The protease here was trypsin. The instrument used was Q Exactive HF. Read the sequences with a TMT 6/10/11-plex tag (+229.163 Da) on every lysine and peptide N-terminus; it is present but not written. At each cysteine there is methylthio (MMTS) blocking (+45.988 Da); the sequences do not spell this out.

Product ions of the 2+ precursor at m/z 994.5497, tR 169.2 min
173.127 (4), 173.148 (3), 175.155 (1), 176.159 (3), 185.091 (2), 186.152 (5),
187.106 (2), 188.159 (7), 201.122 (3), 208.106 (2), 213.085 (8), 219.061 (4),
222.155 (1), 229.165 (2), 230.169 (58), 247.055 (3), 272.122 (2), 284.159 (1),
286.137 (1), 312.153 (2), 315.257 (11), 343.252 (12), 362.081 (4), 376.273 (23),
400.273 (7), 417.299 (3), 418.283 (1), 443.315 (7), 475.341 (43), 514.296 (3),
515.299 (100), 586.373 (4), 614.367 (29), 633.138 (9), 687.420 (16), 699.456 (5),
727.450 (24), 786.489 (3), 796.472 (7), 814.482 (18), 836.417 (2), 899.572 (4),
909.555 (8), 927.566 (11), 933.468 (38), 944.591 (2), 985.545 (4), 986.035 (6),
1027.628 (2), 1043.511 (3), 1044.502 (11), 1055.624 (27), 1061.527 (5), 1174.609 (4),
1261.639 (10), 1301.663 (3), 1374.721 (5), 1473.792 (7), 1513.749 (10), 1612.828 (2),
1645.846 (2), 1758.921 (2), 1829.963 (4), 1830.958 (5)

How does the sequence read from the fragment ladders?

The precursor's neutral mass is 1987.085 Da, given m/z 994.5497 and charge 2+.

Here is the y series, read from the C-terminus and starting from water plus a proton (19.018):
y1 376.273: +357.255 = K(+229.16)
y2 475.341: +99.068 = V
y4 687.420: +212.079 = a gap consistent with D + P
y5 836.417: +148.997 = C(+45.99)
y6 933.468: +97.051 = P
y7 1061.527: +128.059 = Q
y8 1174.609: +113.082 = L/I
y9 1261.639: +87.030 = S
y10 1374.721: +113.082 = L/I
y11 1473.792: +99.071 = V
y13 1645.846: +172.054 = a gap consistent with D + G
Gap between the last y ion and the whole peptide (MH+): 342.25 = L/I with the terminal +229.16

b-ion ladder, read starting at the N-terminus, from a single proton (1.007):
b1 343.252: +342.245 = L/I with the terminal +229.16
b2 400.273: +57.021 = G
b3 515.299: +115.026 = D
b4 614.367: +99.068 = V
b5 727.450: +113.083 = L/I
b6 814.482: +87.032 = S
b7 927.566: +113.084 = L/I
b8 1055.624: +128.058 = Q
b10 1301.663: +246.039 = a gap consistent with C(+45.99) + P
b12 1513.749: +212.086 = a gap consistent with D + P
b13 1612.828: +99.079 = V
Difference between MH+ less water and the last b ion: 357.25 = K(+229.16)

Reading, N- to C-terminus: LGDVLSLQPC[gap 212.086]VK (unresolved stretches are given as masses). I and L are not distinguished.

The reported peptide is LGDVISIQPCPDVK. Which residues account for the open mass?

The gap of 212.086 is PD, calculated 212.080.
The whole peptide comes to 1987.089 Da, against 1987.085 measured.

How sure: confident
Ions assigned:
376.273,y1
475.341,y2
687.420,y4
836.417,y5
933.468,y6
1061.527,y7
1174.609,y8
1261.639,y9
1374.721,y10
1473.792,y11
1645.846,y13
343.252,b1
400.273,b2
515.299,b3
614.367,b4
727.450,b5
814.482,b6
927.566,b7
1055.624,b8
1301.663,b10
1513.749,b12
1612.828,b13
1043.511,y7-H2O
1044.502,y7-NH3
796.472,b6-H2O
909.555,b7-H2O
315.257,a1
586.373,a4
699.456,a5
786.489,a6
899.572,a7
1027.628,a8
985.545,parent-H2O 2+
986.035,parent-NH3 2+
173.127,internal IS-CO
185.091,internal PD-CO
201.122,internal IS
213.085,internal PD
219.061,internal PC-CO
247.055,internal PC
272.122,internal GDV
312.153,internal PDV
362.081,internal CPD
230.169,intact tag